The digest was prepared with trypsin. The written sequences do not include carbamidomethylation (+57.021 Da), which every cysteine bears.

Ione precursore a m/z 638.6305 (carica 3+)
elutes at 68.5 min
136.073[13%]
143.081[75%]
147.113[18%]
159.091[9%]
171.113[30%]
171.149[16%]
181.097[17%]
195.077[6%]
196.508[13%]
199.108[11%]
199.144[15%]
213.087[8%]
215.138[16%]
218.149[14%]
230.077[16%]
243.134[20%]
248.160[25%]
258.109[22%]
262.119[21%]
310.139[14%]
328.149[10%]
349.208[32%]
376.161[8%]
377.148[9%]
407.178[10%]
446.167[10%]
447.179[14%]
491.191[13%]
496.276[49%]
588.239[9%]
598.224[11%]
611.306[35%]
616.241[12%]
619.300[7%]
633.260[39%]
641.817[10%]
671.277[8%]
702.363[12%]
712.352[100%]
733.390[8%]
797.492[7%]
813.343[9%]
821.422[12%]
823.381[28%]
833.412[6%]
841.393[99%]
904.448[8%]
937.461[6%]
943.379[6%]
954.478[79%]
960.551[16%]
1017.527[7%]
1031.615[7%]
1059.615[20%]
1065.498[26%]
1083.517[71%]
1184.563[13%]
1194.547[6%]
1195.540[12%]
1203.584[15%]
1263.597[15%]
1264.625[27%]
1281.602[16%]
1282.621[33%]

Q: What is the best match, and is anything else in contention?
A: AADGGFNPTELETDFTTK, confident, 99%

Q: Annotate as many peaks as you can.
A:
- 143.081: b2
- 147.113: y1
- 171.113: PT-28 internal
- 181.097: PT-18 internal
- 199.108: PT internal
- 215.138: EL-28 internal
- 230.077: DGG internal
- 243.134: EL internal
- 248.160: y2
- 258.109: b3
- 262.119: FN internal
- 310.139: PTE-18 internal
- 328.149: PTE internal
- 349.208: y3
- 376.161: GGFN internal
- 377.148: DGGF internal
- 496.276: y4
- 611.306: y5
- 616.241: b7-17
- 633.260: b7
- 712.352: y6
- 813.343: b9-18
- 823.381: y7-18
- 841.393: y7
- 937.461: y8-17
- 943.379: b10-17
- 954.478: y8
- 1065.498: y9-18
- 1083.517: y9
- 1184.563: y10
- 1263.597: y11-18

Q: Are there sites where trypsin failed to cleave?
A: None.

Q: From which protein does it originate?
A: DUF7871 domain-containing protein (SMACR_00721, A0A8S9A3T3), residues 94 to 111.

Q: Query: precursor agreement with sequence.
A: The error is +0.3 ppm, given a calculated m/z of 638.6303.

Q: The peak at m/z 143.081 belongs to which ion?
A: m/z 143.081, ion b2, the first 2 residues (AA), charge 1+.